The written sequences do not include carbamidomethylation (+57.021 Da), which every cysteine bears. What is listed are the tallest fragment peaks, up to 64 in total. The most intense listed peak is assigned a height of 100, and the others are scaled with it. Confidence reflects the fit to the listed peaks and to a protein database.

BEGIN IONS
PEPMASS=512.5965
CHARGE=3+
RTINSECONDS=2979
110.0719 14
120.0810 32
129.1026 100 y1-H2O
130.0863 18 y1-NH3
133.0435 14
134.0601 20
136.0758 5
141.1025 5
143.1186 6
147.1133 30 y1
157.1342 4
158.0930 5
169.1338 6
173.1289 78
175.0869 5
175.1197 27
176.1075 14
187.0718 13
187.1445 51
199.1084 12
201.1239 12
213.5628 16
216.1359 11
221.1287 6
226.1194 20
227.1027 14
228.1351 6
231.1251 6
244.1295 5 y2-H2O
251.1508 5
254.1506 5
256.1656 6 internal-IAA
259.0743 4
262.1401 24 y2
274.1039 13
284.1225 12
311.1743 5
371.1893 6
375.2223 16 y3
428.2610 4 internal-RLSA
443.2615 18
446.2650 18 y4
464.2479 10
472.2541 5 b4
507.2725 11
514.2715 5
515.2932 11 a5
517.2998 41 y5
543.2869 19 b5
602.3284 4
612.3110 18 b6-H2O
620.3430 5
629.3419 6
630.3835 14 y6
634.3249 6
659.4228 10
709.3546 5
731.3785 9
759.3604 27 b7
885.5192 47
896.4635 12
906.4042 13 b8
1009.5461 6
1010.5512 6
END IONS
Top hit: DRLSASEM[Oxidation]IAALN[Deamidated]K
Estimated probability: 0.99
Other candidates: none
PTMs: oxidation on M8 and deamidation on N13; Molecular formula: C63H110N18O24S; Monoisotopic mass: 1534.7661 Da; Cleavages seen: 9 of 13; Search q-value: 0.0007; Protein match: Uncharacterized protein (DPMN_154730, A0A9D4FLN7); Protein positions: 514-527; Species: Dreissena polymorpha; Neutral mass: 1534.768 Da; Order not fixed by the main ion series: D1-S4, S6-E7

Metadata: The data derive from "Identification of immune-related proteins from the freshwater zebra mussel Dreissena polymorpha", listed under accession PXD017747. The origin of the sample is Dreissena polymorpha. The peptides come from proteins digested with trypsin. Acquired on Q Exactive HF.